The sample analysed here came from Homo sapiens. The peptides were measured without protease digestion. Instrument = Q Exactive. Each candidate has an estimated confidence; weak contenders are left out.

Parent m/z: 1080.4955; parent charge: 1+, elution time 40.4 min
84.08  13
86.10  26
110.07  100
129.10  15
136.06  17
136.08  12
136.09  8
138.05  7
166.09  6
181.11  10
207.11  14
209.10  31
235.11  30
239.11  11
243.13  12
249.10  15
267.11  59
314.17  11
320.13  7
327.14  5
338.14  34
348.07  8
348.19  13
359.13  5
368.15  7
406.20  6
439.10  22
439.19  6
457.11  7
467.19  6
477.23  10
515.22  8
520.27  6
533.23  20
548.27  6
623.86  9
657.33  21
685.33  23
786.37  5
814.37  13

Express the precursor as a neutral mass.
1079.488 Da, found by subtracting 1.00728 from the m/z and multiplying the difference by 1.

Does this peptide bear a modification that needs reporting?
Negative.

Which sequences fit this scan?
{"AYLEAHETF": "99%"}

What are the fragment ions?
L/I immonium at 86.10, H immonium at 110.07, Y immonium at 136.08, y1 at 166.09, int AH-CO at 181.11, a2 at 207.11, int AH at 209.10, b2 at 235.11, int HE-CO at 239.11, int LE at 243.13, int HE-H2O at 249.10, int HE at 267.11, int LEA at 314.17, int EAH-H2O at 320.13, int EAH at 338.14, b3 at 348.19, int HET at 368.15, int YLE at 406.20, int AHET at 439.19, int EAHE at 467.19, b4 at 477.23, y4-H2O at 515.22, a5 at 520.27, y4 at 533.23, b5 at 548.27, a6 at 657.33, b6 at 685.33, a7 at 786.37, b7 at 814.37

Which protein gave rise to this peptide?
Nuclear pore complex protein Nup107 (NUP107, P57740), residues 752 to 760.

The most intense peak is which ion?
The ion at m/z 110.07 is H immonium, corresponding to the immonium ion of histidine.

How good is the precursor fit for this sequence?
Referenced to the computed m/z of 1080.4997, the error is -3.8 ppm.